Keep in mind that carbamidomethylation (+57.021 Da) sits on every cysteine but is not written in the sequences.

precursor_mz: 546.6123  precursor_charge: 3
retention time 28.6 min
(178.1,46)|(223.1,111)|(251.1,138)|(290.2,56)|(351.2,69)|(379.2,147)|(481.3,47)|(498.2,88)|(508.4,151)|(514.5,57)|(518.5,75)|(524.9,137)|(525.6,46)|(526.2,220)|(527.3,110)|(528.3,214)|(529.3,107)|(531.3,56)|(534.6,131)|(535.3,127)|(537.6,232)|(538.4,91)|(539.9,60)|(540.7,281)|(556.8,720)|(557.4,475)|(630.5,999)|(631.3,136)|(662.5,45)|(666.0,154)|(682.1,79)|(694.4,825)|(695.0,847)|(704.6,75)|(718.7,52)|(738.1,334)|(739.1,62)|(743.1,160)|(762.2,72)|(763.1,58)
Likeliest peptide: YSGAFPPQLRAQM(ox)R
P(correct): 90%
Calculated monoisotopic mass: 1636.8144 Da; Precursor error: +0.4 ppm; Observed mass: 1636.815 Da; Order not fixed by the main ion series: P7-L9, R10-R14
Fragment matches:
(178.1,46) ?|(223.1,111) a2+|(251.1,138) b2+|(290.2,56) b3-H2O+|(351.2,69) a4+|(379.2,147) b4+|(481.3,47) b9++|(498.2,88) a5+|(508.4,151) y8++|(514.5,57) ?|(518.5,75) ?|(524.9,137) ?|(525.6,46) ?|(526.2,220) b5+|(527.3,110) ?|(528.3,214) ?|(529.3,107) ?|(531.3,56) ?|(534.6,131) ?|(535.3,127) ?|(537.6,232) ?|(538.4,91) ?|(539.9,60) ?|(540.7,281) precursor-H2O+++|(556.8,720) y9++|(557.4,475) ?|(630.5,999) y10++|(631.3,136) ?|(662.5,45) ?|(666.0,154) y11++|(682.1,79) ?|(694.4,825) y12++|(695.0,847) ?|(704.6,75) ?|(718.7,52) ?|(738.1,334) y13++|(739.1,62) ?|(743.1,160) ?|(762.2,72) ?|(763.1,58) ?

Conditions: Recorded for this sample: run type: standard; material: synthetic tryptic peptide pool. Data were collected with CID fragmentation on Orbitrap Fusion ETD. MS2 resolution: low (0.5 m/z tolerance). Origin: chemical peptide synthesis.